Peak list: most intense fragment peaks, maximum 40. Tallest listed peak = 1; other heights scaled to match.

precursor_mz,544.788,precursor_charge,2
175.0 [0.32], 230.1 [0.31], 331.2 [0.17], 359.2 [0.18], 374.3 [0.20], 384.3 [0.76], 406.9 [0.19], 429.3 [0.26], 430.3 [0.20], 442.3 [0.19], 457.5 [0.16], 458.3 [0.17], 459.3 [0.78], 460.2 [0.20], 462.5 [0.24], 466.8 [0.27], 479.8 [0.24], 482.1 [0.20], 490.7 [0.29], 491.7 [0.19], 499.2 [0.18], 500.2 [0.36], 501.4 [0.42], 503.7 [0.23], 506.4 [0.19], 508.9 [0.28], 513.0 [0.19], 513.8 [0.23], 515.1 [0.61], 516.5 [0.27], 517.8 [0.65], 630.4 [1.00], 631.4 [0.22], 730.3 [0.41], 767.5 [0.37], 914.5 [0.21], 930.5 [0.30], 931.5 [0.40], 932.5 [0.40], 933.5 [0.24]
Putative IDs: {"[TMT6plex]-EAAEHFR": 0.98}
Elemental formula: C45[13C]4H74N13[15N]O14; Calculated mass: 1087.5613 Da; Backbone bonds with an ion: 6 of 6; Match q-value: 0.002; From protein: Uncharacterized protein (PECAL_3P22690, A0A8J2WKZ9); Protein's organism: Pelagomonas calceolata; Observed mass: 1087.561 Da; Residues whose order the peaks leave open: none
Peak labels: y(1) at 175.0, a(1) at 331.2, b(1) at 359.2, b(5)(2+) at 384.3, b(2) at 430.3, y(3)-NH3 at 442.3, y(3) at 459.3, y(3) 13C at 460.2, b(3) at 501.4, b(4) at 630.4, b(4) 13C at 631.4, y(6) at 730.3, b(5) at 767.5, b(6) at 914.5

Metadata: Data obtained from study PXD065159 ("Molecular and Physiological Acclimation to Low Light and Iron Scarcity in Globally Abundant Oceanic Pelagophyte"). The sample derives from Pelagomonas calceolata. Protease used: trypsin. The instrument was LTQ Orbitrap Velos, and the fragmentation method was CID. Fragment masses are of low resolution, good to about 0.5 m/z.